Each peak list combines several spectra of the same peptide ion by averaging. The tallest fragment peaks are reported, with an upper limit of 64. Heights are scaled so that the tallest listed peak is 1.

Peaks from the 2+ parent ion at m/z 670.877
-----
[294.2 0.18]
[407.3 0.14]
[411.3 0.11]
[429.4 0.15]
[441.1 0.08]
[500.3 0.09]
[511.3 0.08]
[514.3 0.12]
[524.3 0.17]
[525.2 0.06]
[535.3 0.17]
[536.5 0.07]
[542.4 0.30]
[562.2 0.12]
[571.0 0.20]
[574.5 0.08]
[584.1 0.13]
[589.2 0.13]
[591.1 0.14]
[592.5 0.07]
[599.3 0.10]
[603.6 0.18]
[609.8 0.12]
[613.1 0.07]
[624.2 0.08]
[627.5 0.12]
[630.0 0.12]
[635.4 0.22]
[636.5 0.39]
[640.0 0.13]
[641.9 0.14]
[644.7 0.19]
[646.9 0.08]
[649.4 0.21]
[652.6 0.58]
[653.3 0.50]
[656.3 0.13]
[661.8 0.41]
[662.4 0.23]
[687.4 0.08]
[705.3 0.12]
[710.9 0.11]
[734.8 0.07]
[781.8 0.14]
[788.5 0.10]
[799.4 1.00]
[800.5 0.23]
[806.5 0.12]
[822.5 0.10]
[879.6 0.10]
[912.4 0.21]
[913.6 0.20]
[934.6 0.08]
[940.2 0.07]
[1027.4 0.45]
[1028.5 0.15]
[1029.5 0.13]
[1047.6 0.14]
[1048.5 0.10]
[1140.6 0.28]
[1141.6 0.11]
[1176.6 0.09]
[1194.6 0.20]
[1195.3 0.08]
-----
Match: SLLDIYTQIFK (prob. 99%)
Mods: none
Chemical formula: C64H101N13O18
Theoretical neutral mass: 1339.7388 Da
Explained intensity: 52%
Backbone bonds with an ion: 10 of 10
From protein: E3 SUMO-protein ligase nse2 (nse2, Q4PIR3)
Species: Schizosaccharomyces pombe
Explained peaks: y2 294.2, y3 407.3, b4-H2O 411.3, y8²⁺ or a5 514.3, b5-H2O 524.3, b5-H2O+i 525.2, y4 535.3, b5 542.4, y9²⁺ 571.0, y10²⁺ 627.5, y5 636.5, prec-H2O²⁺ 661.8, b6-H2O 687.4, b6 705.3, y6 799.4, y6+i 800.5, b7 806.5, y7 912.4, b8 934.6, y8 1027.4, y8+i 1028.5, b9 1047.6, b9+i 1048.5, y9 1140.6, y9+i 1141.6, b10-H2O 1176.6, b10 1194.6

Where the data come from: The origin of the sample is Schizosaccharomyces pombe. Fragment ions were generated by CID. Fragment masses are of low resolution, good to about 0.5 m/z.